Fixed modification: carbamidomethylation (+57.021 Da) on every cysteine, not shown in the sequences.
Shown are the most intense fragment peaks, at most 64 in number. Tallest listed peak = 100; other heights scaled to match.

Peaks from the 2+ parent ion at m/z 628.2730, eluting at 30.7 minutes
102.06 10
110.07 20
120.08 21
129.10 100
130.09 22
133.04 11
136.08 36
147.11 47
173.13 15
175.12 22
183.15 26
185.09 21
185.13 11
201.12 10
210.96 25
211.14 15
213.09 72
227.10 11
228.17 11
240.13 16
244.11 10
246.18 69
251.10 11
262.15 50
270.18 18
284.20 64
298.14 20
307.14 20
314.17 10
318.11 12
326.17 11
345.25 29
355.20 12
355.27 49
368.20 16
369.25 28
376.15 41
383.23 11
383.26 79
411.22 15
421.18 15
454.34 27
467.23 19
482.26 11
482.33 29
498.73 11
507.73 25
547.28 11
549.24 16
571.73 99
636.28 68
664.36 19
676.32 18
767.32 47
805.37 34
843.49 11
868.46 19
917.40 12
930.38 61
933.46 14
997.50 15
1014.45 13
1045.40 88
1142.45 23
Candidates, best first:
1. LPDYMSQNCK (fairly high)
Modified residues: only the fixed ones
Elemental formula: C52H82N14O18S2
Precursor mass error: -4.7 ppm
Cleavages seen: 9 of 9
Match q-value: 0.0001
From protein: Keratinocyte proline-rich protein-like isoform X1 (LOC116291104, A0A6P8HGJ1)
Protein positions: 133-142
Neutral mass: 1254.531 Da
Stretches of unproven order: none
Explained peaks: {"y1-H2O": 129.10, "y1-NH3": 130.09, "imm. C(cam)": 133.04, "imm. Y": 136.08, "y1": 147.11, "a2": 183.15, "b2": 211.14, "y2": 307.14, "b3": 326.17, "internal PDY": 376.15, "y3": 421.18, "y4": 549.24, "y9 2+": 571.73, "y5": 636.28, "y6": 767.32, "y7": 930.38, "y8": 1045.40, "y9": 1142.45}

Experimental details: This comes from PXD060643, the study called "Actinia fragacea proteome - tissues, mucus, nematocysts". The analysed material came from Actinia fragacea. The sample: material: nematocysts; extract: SDT buffer protein extract, trypsin digest. Protease used: trypsin. The measurements were made on Q Exactive HF.